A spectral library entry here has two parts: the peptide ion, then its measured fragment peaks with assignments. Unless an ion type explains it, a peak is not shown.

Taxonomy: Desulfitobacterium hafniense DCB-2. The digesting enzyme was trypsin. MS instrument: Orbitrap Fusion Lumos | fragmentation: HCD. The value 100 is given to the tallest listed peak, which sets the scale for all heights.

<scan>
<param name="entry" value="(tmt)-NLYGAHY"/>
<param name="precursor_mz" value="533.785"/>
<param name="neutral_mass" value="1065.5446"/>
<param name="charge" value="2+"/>
<mz>110.07 677.39 748.43 720.43 457.30 344.22 620.37 319.14 429.31 230.17 136.08 301.13 592.37 316.22 209.10 649.39 181.11 660.36 266.13 447.20 434.24</mz>
<ab>100 77 43 32 31 24 21 18 13 12 10 6 6 4 4 4 3 2 2 2 2</ab>
<assignment>"immonium H" "b4" "b5" "a5" "b2" "b1" "b3" "y2" "a2" "whole tag" "immonium Y" "y2-H2O" "a3" "a1" "int AH" "a4" "int AH-CO" "b4-NH3" "int GAH" "y4" "b6-H2O^2"</assignment>
</scan>
Match confidence: probable, 90%

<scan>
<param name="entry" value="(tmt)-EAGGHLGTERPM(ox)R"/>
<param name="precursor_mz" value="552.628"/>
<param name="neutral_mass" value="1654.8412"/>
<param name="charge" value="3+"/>
<mz>544.30 531.29 110.07 341.18 681.36 175.12 653.36 230.17 355.21 1081.56 798.43 359.22 487.28 546.96</mz>
<ab>100 93 74 49 34 26 22 20 18 9 9 9 8 8</ab>
<assignment>"b4" "p-CH4SO^3" "immonium H" "b5^2" "b5" "y1" "a5" "whole tag" "y3-CH4SO" "b9" "y7-CH4SO" "b1" "b3" "p-NH3^3"</assignment>
</scan>
Match confidence: probable, 90%
Lower-ranked matches: (tmt)-EAGGHLGTERP(ox)MR (outside chance, 10%)

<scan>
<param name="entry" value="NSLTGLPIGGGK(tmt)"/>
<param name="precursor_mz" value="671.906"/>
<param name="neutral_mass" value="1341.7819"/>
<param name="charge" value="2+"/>
<mz>757.48 547.35 660.43 230.17 490.32 927.59 202.08 315.17 433.30 174.09 297.16 215.14 455.23 1028.64 379.25 184.07 870.57 254.15 376.28 473.24 298.14 201.12 272.16 173.13</mz>
<ab>100 43 13 12 10 10 9 7 7 6 5 5 5 5 4 4 4 4 3 3 3 3 2 2</ab>
<assignment>"y6" "y4" "y5" "whole tag" "y3" "y8" "b2" "b3" "y2" "a2" "b3-H2O" "int LT" "b5-H2O" "y9" "y6^2" "b2-H2O" "y7" "int LTG-H2O" "y1" "b5" "b3-NH3" "int SL" "int LTG" "int SL-CO"</assignment>
</scan>
Match confidence: secure, 99%